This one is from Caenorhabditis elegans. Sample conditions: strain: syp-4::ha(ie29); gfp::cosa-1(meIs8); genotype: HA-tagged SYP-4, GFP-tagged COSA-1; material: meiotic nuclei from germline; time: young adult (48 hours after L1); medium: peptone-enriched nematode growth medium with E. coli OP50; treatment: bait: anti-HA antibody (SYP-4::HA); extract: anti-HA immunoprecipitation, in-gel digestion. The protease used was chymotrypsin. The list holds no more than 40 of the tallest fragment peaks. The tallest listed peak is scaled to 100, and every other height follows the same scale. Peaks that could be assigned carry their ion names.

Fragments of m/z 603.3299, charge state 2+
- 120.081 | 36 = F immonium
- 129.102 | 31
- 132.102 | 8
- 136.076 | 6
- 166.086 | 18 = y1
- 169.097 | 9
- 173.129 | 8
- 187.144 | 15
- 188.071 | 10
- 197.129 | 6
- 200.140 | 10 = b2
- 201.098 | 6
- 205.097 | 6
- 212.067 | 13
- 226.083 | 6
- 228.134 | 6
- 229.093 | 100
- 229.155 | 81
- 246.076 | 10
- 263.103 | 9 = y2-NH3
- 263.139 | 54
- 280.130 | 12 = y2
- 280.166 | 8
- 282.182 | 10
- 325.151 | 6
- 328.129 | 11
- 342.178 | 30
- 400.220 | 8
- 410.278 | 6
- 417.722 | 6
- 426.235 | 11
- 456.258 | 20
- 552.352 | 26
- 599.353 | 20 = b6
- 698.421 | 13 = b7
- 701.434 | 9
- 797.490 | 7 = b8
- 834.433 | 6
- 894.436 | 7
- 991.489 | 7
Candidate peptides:
- AKASQIVVENF, 99%
Modified residues: none; Formula: C54H88N14O17; Mass error: +0.0 ppm; Explained intensity: 19%; Cleavages seen: 6 of 10; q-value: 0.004; Protein: tRNA-dihydrouridine(47) synthase [NAD(P)(+)] (CELE_Y37E11B.5, Q9TYN2); Residues: 274-284; Taxon: Caenorhabditis elegans; Measured neutral mass: 1204.645 Da; Specificity: one end was not made by the enzyme; Stretches of unproven order: A1-K2, A3-I6